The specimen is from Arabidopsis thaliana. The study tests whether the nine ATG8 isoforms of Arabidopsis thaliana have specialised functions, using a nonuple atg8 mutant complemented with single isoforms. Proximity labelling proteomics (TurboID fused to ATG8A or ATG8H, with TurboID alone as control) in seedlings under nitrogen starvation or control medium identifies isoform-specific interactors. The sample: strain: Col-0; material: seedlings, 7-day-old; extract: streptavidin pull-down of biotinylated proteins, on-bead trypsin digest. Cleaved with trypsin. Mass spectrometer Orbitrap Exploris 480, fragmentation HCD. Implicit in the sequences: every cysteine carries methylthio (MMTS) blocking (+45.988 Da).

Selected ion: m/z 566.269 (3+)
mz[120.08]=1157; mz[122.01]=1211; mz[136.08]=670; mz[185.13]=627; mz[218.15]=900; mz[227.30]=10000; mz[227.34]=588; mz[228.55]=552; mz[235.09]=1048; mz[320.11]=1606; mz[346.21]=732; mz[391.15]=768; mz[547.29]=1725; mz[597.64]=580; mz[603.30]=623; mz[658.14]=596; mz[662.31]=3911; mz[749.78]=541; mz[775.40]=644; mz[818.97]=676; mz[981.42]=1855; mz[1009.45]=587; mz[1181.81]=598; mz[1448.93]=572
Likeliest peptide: CGILAVLGCIDNSQAK [0.99]
Calculated monoisotopic mass: 1695.7816 Da | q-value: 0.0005 | Neutral mass: 1695.785 Da
Fragment assignments: {"662.31": "y6+", "981.42": "y9+", "547.29": "y5+", "320.11": "b3+", "122.01": "a1+", "218.15": "y2+", "346.21": "y3+", "775.40": "y7+", "185.13": "internal LA", "603.30": "b6+"}